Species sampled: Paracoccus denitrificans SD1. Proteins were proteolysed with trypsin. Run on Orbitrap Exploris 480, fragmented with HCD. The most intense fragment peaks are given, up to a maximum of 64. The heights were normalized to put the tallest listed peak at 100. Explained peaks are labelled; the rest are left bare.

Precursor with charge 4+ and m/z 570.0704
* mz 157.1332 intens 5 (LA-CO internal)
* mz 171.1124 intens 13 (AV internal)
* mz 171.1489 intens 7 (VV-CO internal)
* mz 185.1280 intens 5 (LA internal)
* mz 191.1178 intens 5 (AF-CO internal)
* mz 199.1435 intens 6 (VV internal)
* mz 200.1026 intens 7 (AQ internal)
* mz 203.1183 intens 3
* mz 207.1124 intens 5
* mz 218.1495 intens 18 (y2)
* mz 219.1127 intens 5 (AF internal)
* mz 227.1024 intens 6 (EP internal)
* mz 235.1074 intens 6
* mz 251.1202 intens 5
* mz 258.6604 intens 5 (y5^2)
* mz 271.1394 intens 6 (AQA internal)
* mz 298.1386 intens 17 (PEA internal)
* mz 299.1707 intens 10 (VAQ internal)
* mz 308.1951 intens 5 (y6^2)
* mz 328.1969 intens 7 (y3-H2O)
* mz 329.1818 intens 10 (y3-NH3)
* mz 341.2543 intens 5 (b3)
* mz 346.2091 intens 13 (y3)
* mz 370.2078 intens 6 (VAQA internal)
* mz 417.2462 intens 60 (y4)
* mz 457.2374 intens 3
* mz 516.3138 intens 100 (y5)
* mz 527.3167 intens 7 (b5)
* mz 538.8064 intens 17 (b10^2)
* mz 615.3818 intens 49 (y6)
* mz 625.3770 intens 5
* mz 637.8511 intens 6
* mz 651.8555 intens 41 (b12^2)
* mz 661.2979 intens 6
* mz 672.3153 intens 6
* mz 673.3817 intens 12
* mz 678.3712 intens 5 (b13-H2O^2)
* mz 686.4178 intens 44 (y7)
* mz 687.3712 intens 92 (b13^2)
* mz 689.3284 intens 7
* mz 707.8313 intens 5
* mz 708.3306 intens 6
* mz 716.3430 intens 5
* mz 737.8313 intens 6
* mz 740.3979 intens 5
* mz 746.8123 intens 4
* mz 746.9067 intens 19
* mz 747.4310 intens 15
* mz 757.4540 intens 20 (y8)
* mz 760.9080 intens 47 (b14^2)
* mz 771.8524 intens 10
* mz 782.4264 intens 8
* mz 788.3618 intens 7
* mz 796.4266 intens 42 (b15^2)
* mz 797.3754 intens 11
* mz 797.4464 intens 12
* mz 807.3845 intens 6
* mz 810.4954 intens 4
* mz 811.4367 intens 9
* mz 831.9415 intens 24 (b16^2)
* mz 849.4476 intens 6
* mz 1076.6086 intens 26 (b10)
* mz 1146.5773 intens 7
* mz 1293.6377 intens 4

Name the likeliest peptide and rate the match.
KVLADLAVHEPEAFAAVVAQAK
Confidence in the match: 0.99

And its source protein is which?
Large ribosomal subunit protein bL20 (rplT, A1B4C1), residues 95 to 116.

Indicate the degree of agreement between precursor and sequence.
Expected m/z 570.0705; deviation -0.2 ppm.

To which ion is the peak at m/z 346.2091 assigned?
That's y3 at m/z 346.2091, in other words the last 3 residues (QAK), charge 1+.

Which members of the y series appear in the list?
y2, y3, y4, y5, y6, y7 and y8.